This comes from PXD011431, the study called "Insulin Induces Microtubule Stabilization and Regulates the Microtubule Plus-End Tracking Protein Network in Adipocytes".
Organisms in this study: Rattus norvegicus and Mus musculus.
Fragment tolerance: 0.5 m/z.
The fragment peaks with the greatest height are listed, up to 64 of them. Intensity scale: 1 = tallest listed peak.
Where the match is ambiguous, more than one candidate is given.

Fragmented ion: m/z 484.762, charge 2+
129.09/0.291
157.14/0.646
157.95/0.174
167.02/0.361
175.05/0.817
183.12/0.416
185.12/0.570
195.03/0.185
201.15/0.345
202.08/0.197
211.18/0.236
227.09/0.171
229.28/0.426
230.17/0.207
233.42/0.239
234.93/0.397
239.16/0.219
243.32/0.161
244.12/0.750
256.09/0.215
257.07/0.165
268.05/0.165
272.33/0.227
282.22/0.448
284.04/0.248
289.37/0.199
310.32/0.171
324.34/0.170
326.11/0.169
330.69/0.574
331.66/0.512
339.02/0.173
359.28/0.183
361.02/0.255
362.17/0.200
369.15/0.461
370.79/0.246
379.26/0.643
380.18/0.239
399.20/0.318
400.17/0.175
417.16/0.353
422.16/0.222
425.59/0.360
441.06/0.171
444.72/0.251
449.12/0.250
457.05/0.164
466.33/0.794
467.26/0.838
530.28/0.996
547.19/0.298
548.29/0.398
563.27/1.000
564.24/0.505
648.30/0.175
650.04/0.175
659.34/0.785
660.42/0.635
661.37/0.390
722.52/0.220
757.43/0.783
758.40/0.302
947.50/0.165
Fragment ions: y1-H2O (157.14), y1 (175.05), a2 (183.12), b2 (211.18), a3 (282.22), y2 (289.37), b3 (310.32), y3-H2O (399.20), y3 (417.16), b4-NH3 (422.16), y4 (530.28), y5 (659.34), y6 (758.40)
Peptide call: [-17.0265]-QVVELQNR
Chance of being right: 0.99
Molecular formula: C41H69N13O14; Theoretical neutral mass: 967.5087 Da; Cleavages seen: 6 of 7; Neutral mass: 967.509 Da